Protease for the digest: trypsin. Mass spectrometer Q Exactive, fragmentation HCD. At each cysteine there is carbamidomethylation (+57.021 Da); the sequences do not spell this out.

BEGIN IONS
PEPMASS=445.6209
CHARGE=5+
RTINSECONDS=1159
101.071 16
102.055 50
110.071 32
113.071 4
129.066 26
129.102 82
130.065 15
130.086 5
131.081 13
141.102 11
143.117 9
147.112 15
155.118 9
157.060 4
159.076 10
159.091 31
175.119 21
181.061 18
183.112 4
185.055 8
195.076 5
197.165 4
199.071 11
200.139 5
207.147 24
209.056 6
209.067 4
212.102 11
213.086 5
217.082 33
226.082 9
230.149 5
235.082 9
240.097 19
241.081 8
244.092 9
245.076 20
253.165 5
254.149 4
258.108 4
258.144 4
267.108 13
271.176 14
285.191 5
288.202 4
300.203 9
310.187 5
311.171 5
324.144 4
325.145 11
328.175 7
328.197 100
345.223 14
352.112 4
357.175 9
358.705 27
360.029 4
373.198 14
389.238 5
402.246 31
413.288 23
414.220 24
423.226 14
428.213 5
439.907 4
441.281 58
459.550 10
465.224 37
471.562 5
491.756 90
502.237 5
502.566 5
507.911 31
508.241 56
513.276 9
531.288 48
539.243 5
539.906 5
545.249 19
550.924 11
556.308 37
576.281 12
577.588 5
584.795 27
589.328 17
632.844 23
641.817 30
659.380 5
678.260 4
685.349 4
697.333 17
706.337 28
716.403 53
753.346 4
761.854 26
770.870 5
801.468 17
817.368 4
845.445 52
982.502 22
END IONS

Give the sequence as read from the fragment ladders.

At charge 5+, a precursor m/z of 445.6209 gives a neutral mass of 2223.068 Da.

Starting from water plus a proton (19.018), the y series reads from the C-terminus:
y1 175.119: +156.101 = R
y2 288.202: +113.083 = L/I
y3 402.246: +114.044 = N
y4 531.288: +129.042 = E
y5 659.380: +128.092 = K
y6 716.403: +57.023 = G
y7 845.445: +129.042 = E
y8 982.502: +137.057 = H
Delta mass, final y ion to intact peptide (MH+): 1241.57 = a stretch of undetermined residues

For the b series, read from the N-terminus and start from a proton (1.007):
b2 200.139: +199.132 = a gap that fits A + K (order open)
b3 271.176: +71.037 = A
b4 328.197: +57.021 = G
b5 441.281: +113.084 = L/I
b6 556.308: +115.027 = D
b7 685.349: +129.041 = E

b 685.349 plus y 982.502 differs from the neutral mass plus two protons by 557.23 = a stretch of undetermined residues

So far the sequence reads [199.132 Da]AGLDE[557.23 Da]HEGKENLR, with masses in place of the unread parts. Any L could be I.

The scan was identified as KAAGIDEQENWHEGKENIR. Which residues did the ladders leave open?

KA weighs 199.132, for the gap of 199.132.
QENW weighs 557.223, for the gap of 557.23.
Peptide mass: 2223.067 Da (calculated).

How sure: 0.99
Peaks accounted for:
* 175.12 = y1
* 288.20 = y2
* 402.25 = y3
* 531.29 = y4
* 659.38 = y5
* 716.40 = y6
* 358.71 = y6++
* 845.45 = y7
* 423.23 = y7++
* 982.50 = y8
* 491.76 = y8++
* 328.18 = y8+++
* 584.80 = y9++
* 641.82 = y10++
* 428.21 = y10+++
* 706.34 = y11++
* 200.14 = b2
* 271.18 = b3
* 328.20 = b4
* 441.28 = b5
* 556.31 = b6
* 685.35 = b7
* 513.28 = y4-H2O
* 414.22 = y7-H2O++
* 576.28 = y9-NH3++
* 697.33 = y11-H2O++
* 761.85 = y12-NH3++
* 183.11 = b2-NH3
* 253.17 = b3-H2O
* 254.15 = b3-NH3
* 310.19 = b4-H2O
* 311.17 = b4-NH3
* 300.20 = a4
* 413.29 = a5
* 129.07 = internal-AG
* 217.08 = internal-DE-CO
* 226.08 = internal-EN-H2O
* 230.15 = internal-KE-CO
* 240.10 = internal-EQ-H2O
* 244.09 = internal-EN
* 245.08 = internal-DE
* 258.11 = internal-EQ
* 258.14 = internal-KE
* 267.11 = internal-HE
* 324.14 = internal-WH
* 357.18 = internal-ENI
* 101.07 = Imm-Q
* 102.06 = Imm-E
* 110.07 = Imm-H
* 159.09 = Imm-W